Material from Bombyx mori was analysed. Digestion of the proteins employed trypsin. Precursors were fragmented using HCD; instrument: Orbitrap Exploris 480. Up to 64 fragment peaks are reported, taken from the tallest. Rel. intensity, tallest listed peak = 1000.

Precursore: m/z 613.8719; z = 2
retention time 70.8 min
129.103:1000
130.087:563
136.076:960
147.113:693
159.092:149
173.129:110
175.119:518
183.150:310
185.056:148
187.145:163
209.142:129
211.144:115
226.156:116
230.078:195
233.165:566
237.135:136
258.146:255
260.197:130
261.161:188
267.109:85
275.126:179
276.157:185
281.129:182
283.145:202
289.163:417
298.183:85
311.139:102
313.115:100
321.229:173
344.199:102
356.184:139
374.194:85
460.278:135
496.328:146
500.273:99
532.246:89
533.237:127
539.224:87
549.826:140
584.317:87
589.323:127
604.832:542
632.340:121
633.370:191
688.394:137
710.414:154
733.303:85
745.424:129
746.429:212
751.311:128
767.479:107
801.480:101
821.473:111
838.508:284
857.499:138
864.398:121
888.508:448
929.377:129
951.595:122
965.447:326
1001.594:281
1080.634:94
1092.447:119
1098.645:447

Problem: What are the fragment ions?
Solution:
- 147.113: y1
- 276.157: y2
- 460.278: y4
- 589.323: y5
- 688.394: y6
- 801.480: y7
- 888.508: y8
- 1001.594: y9
- 1098.645: y10
- 549.826: y10 2+
- 226.156: b2
- 767.479: b7
- 838.508: b8
- 951.595: b9
- 1080.634: b10
- 129.103: y1-H2O
- 130.087: y1-NH3
- 258.146: y2-H2O
- 321.229: b3-H2O
- 821.473: b8-NH3

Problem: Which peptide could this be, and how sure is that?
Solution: KPLSLVEAIEK (prob. 0.99)

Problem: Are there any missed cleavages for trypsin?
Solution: There are none.

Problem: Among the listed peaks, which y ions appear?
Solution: y1, y2, y4, y5, y6, y7, y8, y9 and y10.

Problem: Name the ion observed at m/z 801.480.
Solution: m/z 801.480 = y7; the last 7 residues (LVEAIEK), charge 1+.

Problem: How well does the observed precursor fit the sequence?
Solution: With a calculated m/z of 613.8714, the error comes to +0.9 ppm.